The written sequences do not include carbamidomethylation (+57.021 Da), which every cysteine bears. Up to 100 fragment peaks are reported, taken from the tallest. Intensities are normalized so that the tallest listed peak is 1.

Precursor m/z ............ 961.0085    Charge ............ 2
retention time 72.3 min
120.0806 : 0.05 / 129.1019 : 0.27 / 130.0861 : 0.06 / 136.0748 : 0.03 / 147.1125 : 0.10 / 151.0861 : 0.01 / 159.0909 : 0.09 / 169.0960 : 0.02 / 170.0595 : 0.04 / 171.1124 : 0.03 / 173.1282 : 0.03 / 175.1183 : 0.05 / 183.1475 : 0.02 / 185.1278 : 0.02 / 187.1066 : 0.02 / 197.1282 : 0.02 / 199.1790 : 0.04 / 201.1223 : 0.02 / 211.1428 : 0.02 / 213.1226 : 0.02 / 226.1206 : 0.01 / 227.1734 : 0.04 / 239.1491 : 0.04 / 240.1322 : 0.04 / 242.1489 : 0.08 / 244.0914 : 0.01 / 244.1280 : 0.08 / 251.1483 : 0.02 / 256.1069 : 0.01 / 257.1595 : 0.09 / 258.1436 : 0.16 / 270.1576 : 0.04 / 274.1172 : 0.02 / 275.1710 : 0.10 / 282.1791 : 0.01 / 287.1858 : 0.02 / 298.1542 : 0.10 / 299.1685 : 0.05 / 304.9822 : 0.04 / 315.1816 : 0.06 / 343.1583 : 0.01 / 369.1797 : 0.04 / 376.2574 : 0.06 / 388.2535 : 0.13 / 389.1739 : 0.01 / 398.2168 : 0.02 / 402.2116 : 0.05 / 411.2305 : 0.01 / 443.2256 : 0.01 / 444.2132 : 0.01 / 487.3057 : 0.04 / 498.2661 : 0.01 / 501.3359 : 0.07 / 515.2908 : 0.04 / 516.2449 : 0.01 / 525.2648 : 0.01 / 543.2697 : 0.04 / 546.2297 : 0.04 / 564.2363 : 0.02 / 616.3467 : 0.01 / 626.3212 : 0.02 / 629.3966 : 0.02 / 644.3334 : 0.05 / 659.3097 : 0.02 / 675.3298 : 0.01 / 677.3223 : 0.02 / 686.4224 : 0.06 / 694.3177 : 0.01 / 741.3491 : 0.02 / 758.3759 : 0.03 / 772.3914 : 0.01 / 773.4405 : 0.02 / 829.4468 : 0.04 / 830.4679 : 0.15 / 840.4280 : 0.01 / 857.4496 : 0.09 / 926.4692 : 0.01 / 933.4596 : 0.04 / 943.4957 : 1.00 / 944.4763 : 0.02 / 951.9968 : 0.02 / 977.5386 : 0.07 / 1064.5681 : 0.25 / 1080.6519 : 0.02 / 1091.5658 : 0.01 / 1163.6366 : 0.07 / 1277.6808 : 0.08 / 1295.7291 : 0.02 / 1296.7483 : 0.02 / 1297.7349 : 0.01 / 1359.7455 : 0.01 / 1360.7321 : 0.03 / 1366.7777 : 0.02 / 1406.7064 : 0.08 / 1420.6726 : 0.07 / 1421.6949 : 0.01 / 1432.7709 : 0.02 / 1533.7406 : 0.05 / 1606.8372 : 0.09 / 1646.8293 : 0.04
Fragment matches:
147.1125 → y1 +K
275.1710 → y2 +Q
388.2535 → y3 +L
501.3359 → y4 +L
629.3966 → y6 +GA
686.4224 → y7 +G
773.4405 → y8 +S
830.4679 → y9 +G
977.5386 → y10 +F
1064.5681 → y11 +S
1163.6366 → y12 +V
1277.6808 → y13 +N
1406.7064 → y14 +E
1606.8372 → y16 +SI
315.1816 → b2 +KW
402.2116 → b3 +S
515.2908 → b4 +I
644.3334 → b5 +E
758.3759 → b6 +N
857.4496 → b7 +V
944.4763 → b8 +S
1091.5658 → b9 +F
675.3298 → b13++
1420.6726 → b14 +A
1533.7406 → b15 +L
1646.8293 → b16 +L
129.1019 → y1-H2O
130.0861 → y1-NH3
257.1595 → y2-H2O
258.1436 → y2-NH3
298.1542 → b2-NH3
498.2661 → b4-NH3
626.3212 → b5-H2O
741.3491 → b6-NH3
840.4280 → b7-NH3
926.4692 → b8-H2O
287.1858 → a2
616.3467 → a5
829.4468 → a7
951.9968 → precursor-H2O++
169.0960 → int VS-H2O
173.1282 → int SI-CO
185.1278 → int AL
187.1066 → int VS
199.1790 → int LL-CO
201.1223 → int SI
227.1734 → int LL
242.1489 → int LQ
244.0914 → int EN
256.1069 → int WS-H2O
274.1172 → int WS
299.1685 → int GGAL
343.1583 → int ENV
516.2449 → int WSIE
120.0806 → imm F
159.0909 → imm W
First choice: KWSIENVSFGSGGALLQK - 0.99
Chemical formula: C87H137N23O26 | Monoisotopic mass: 1920.0105 Da | Matched intensity: 60% | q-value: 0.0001 | Protein's organism: Mus musculus | Measured neutral mass: 1920.002 Da

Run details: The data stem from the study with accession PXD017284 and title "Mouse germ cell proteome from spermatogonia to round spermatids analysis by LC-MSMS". Origin (species): Mus musculus. Conditions of this sample: material: male germ cells; fraction: fraction 5. Protease for the digest: trypsin. Acquired on Q Exactive HF with HCD.